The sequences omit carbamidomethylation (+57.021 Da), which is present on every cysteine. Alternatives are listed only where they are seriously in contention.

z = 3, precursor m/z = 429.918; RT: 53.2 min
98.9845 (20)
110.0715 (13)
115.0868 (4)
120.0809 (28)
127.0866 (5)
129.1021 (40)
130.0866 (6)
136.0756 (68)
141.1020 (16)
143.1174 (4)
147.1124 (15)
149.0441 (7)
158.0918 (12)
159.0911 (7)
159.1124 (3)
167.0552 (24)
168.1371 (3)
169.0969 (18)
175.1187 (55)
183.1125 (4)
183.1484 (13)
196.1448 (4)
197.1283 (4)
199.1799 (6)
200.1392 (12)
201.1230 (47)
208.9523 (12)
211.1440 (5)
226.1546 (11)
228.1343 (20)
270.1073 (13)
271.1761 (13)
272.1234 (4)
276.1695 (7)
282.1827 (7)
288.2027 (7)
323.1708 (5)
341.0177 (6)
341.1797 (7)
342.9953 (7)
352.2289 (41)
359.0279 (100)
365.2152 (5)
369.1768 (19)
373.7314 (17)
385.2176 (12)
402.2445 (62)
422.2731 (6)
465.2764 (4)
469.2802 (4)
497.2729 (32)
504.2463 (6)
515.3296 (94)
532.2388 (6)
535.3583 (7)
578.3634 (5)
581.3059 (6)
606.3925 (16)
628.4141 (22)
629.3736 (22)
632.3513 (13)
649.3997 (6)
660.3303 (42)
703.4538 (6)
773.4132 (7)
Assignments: 175.1187 = y1+ +R, 288.2027 = y2+ +L, 402.2445 = y3+ +N, 515.3296 = y4+ +I, 628.4141 = y5+ +I, 226.1546 = b2+ +KP, 341.1797 = b3+ +D, 497.2729 = b5+ +GV, 660.3303 = b6+ +Y, 773.4132 = b7+ +I, 158.0918 = y1-NH3+, 271.1761 = y2-NH3+, 385.2176 = y3-NH3+, 323.1708 = b3-H2O+, 270.1073 = int. PDG, 272.1234 = int. DGV, 369.1768 = int. PDGV, 532.2388 = int. PDGVY, 136.0756 = imm. Y
Shortlist:
1. KPDGVYIINLR [firm]
Modifications: none
Chemical formula: C59H98N16O16
Share of listed intensity explained: 44%
Bond coverage: 8 of 10
Order not shown by the fragments: K1-P2, G4-V5

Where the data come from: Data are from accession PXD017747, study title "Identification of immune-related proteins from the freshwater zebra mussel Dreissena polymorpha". The analysed material came from Dreissena polymorpha. Digest: trypsin. Spectrometer: Q Exactive HF.